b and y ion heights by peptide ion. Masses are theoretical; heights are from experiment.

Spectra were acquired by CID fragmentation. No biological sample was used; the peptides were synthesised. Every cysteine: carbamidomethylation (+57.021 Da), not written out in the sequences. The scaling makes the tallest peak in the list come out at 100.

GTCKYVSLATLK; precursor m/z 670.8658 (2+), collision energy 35
{260.197, 4} (y2)
{319.107, 5} (b3)
{355.171, 2} (b6²⁺)
{361.245, 9} (y3)
{366.237, 1} (y7²⁺)
{432.282, 12} (y4)
{447.202, 7} (b4)
{455.229, 1} (b8²⁺)
{490.747, 1} (b9²⁺)
{511.816, 5} (y9²⁺)
{541.271, 3} (b10²⁺)
{545.366, 7} (y5)
{591.831, 57} (y10²⁺)
{597.813, 1} (b11²⁺)
{610.265, 19} (b5)
{632.398, 39} (y6)
{642.355, 9} (y11²⁺)
{709.334, 16} (b6)
{731.466, 53} (y7)
{796.366, 4} (b7)
{894.529, 100} (y8)
{909.450, 5} (b8)
{980.487, 8} (b9)
{1022.624, 23} (y9)
{1081.535, 7} (b10)
{1182.655, 3} (y10)
{1194.619, 9} (b11)

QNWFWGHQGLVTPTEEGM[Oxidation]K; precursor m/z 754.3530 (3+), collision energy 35
{240.610, 1} (y4²⁺)
{243.109, 3} (b2)
{294.148, 2} (y2)
{305.131, 1} (y5²⁺)
{351.170, 4} (y3)
{355.655, 2} (y6²⁺)
{404.181, 18} (y7²⁺)
{429.188, 6} (b3)
{454.705, 19} (y8²⁺)
{480.212, 8} (y4)
{504.239, 5} (y9²⁺)
{571.252, 8} (b9²⁺)
{576.257, 5} (b4)
{589.292, 5} (y11²⁺)
{609.255, 5} (y5)
{627.794, 21} (b10²⁺)
{653.321, 14} (y12²⁺)
{677.328, 23} (b11²⁺)
{710.303, 27} (y6)
{721.851, 26} (y13²⁺)
{727.852, 30} (b12²⁺)
{762.336, 2} (b5)
{776.378, 1} (b13²⁺)
{807.355, 100} (y7)
{819.357, 2} (b6)
{826.902, 3} (b14²⁺)
{843.401, 28} (y15²⁺)
{891.423, 12} (b15²⁺)
{908.403, 81} (y8)
{916.935, 15} (y16²⁺)
{955.945, 4} (b16²⁺)
{956.416, 5} (b7)
{984.455, 2} (b17²⁺)
{1007.471, 35} (y9)
{1009.975, 20} (y17²⁺)
{1057.973, 3} (b18²⁺)
{1066.997, 3} (y18²⁺)
{1084.475, 1} (b8)
{1120.555, 5} (y10)
{1141.496, 1} (b9)
{1177.577, 9} (y11)
{1254.580, 2} (b10)
{1305.635, 3} (y12)
{1353.649, 4} (b11)
{1454.696, 1} (b12)
{1499.716, 1} (y14)
{1910.882, 1} (b16)

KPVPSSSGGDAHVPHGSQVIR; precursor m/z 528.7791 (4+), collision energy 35
{163.115, 1} (b3²⁺)
{175.119, 6} (y1)
{194.139, 1} (y3²⁺)
{226.155, 5} (b2)
{255.158, 1} (b5²⁺)
{258.169, 2} (y4²⁺)
{266.152, 1} (y7³⁺)
{288.203, 5} (y2)
{301.685, 2} (y5²⁺)
{325.223, 6} (b3)
{330.195, 2} (y6²⁺)
{342.190, 3} (b7²⁺)
{370.701, 6} (b8²⁺)
{374.184, 1} (b12³⁺)
{377.212, 7} (y10³⁺)
{387.271, 7} (y3)
{398.725, 9} (y7²⁺)
{399.211, 6} (b9²⁺)
{400.891, 25} (y11³⁺)
{407.207, 2} (b13³⁺)
{422.276, 7} (b4)
{439.234, 7} (y12³⁺)
{439.558, 7} (b14³⁺)
{447.251, 14} (y8²⁺)
{458.241, 15} (y13³⁺)
{477.248, 29} (y14³⁺)
{485.244, 13} (b15³⁺)
{492.243, 12} (b11²⁺)
{496.785, 38} (y9²⁺)
{504.251, 22} (b16³⁺)
{506.259, 24} (y15³⁺)
{509.308, 35} (b5)
{515.330, 30} (y4)
{533.262, 1} (b17³⁺)
{535.269, 2} (y16³⁺)
{560.773, 10} (b12²⁺)
{564.280, 7} (y17³⁺)
{565.315, 11} (y10²⁺)
{575.948, 6} (b18³⁺)
{596.631, 100} (y18³⁺)
{600.833, 20} (y11²⁺)
{602.362, 8} (y5)
{608.971, 9} (b19³⁺)
{610.307, 6} (b13²⁺)
{629.654, 14} (y19³⁺)
{646.666, 4} (b20³⁺)
{658.347, 9} (y12²⁺)
{658.833, 9} (b14²⁺)
{659.383, 26} (y6)
{662.005, 23} (y20³⁺)
{683.372, 6} (b7)
{686.858, 10} (y13²⁺)
{715.368, 24} (y14²⁺)
{727.363, 28} (b15²⁺)
{740.394, 5} (b8)
{755.873, 14} (b16²⁺)
{758.884, 3} (y15²⁺)
{796.442, 2} (y7)
{797.415, 2} (b9)
{799.390, 2} (b17²⁺)
{802.400, 5} (y16²⁺)
{845.916, 3} (y17²⁺)
{863.419, 1} (b18²⁺)
{893.495, 14} (y8)
{894.443, 31} (y18²⁺)
{912.442, 7} (b10)
{969.495, 1} (b20²⁺)
{983.479, 2} (b11)
{992.503, 1} (y20²⁺)
{992.564, 1} (y9)
{1129.623, 1} (y10)
{1219.607, 1} (b13)

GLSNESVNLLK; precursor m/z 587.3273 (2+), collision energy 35
{171.113, 3} (b2)
{258.145, 7} (b3)
{260.197, 18} (y2)
{337.216, 1} (y6²⁺)
{372.188, 3} (b4)
{373.281, 14} (y3)
{458.759, 4} (y8²⁺)
{487.324, 38} (y4)
{501.230, 23} (b5)
{502.275, 100} (y9²⁺)
{558.817, 5} (y10²⁺)
{673.424, 75} (y6)
{687.331, 12} (b7)
{801.374, 4} (b8)
{802.467, 30} (y7)
{914.458, 14} (b9)
{916.510, 25} (y8)
{1003.542, 48} (y9)
{1027.542, 22} (b10)

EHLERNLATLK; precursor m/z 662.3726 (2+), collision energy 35
{260.197, 13} (y2)
{267.109, 19} (b2)
{273.186, 2} (y5²⁺)
{330.208, 4} (y6²⁺)
{333.172, 5} (b5²⁺)
{361.245, 21} (y3)
{380.193, 19} (b3)
{390.193, 5} (b6²⁺)
{408.259, 6} (y7²⁺)
{432.282, 19} (y4)
{446.735, 9} (b7²⁺)
{482.254, 25} (b8²⁺)
{509.235, 13} (b4)
{529.322, 12} (y9²⁺)
{532.778, 77} (b9²⁺)
{545.366, 14} (y5)
{589.320, 55} (b10²⁺)
{597.851, 100} (y10²⁺)
{665.337, 2} (b5)
{779.379, 7} (b6)
{815.510, 28} (y7)
{892.464, 27} (b7)
{944.552, 12} (y8)
{963.501, 38} (b8)
{1057.636, 23} (y9)
{1064.548, 33} (b9)
{1177.632, 51} (b10)
{1194.695, 6} (y10)

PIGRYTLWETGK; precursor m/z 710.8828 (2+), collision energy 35
{204.134, 4} (y2)
{211.144, 1} (b2)
{268.166, 1} (b3)
{305.182, 36} (y3)
{344.692, 1} (b6²⁺)
{367.198, 1} (y6²⁺)
{401.235, 1} (b7²⁺)
{424.267, 10} (b4)
{434.225, 16} (y4)
{494.274, 4} (b8²⁺)
{499.253, 1} (y8²⁺)
{558.795, 6} (b9²⁺)
{577.304, 1} (y9²⁺)
{587.330, 7} (b5)
{605.814, 23} (y10²⁺)
{609.319, 10} (b10²⁺)
{620.304, 31} (y5)
{637.830, 6} (b11²⁺)
{662.356, 14} (y11²⁺)
{688.378, 29} (b6)
{733.388, 11} (y6)
{801.462, 36} (b7)
{834.436, 6} (y7)
{987.541, 57} (b8)
{997.499, 10} (y8)
{1116.584, 100} (b9)
{1153.600, 1} (y9)
{1210.621, 10} (y10)
{1217.631, 24} (b10)
{1274.653, 23} (b11)
{1323.706, 1} (y11)

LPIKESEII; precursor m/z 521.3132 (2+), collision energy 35
{211.144, 6} (b2)
{245.186, 13} (y2)
{291.186, 1} (b5²⁺)
{324.228, 5} (b3)
{359.703, 1} (y6²⁺)
{374.229, 1} (y3)
{399.224, 14} (b7²⁺)
{416.245, 4} (y7²⁺)
{452.323, 3} (b4)
{455.766, 60} (b8²⁺)
{461.261, 2} (y4)
{464.771, 100} (y8²⁺)
{581.366, 3} (b5)
{590.303, 1} (y5)
{668.398, 3} (b6)
{718.398, 9} (y6)
{797.440, 36} (b7)
{831.482, 17} (y7)
{910.524, 33} (b8)
{928.535, 9} (y8)

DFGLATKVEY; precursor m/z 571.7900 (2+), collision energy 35
{182.081, 26} (y1)
{263.103, 13} (b2)
{311.124, 10} (y2)
{320.124, 29} (b3)
{320.171, 29} (y5²⁺)
{367.198, 1} (b7²⁺)
{410.192, 5} (y3)
{412.232, 1} (y7²⁺)
{416.732, 2} (b8²⁺)
{433.208, 40} (b4)
{481.253, 27} (b9²⁺)
{504.245, 28} (b5)
{514.277, 6} (y9²⁺)
{538.287, 15} (y4)
{605.293, 12} (b6)
{639.335, 37} (y5)
{710.372, 97} (y6)
{733.388, 11} (b7)
{823.456, 7} (y7)
{832.456, 39} (b8)
{880.477, 31} (y8)
{961.499, 100} (b9)
{1027.546, 1} (y9)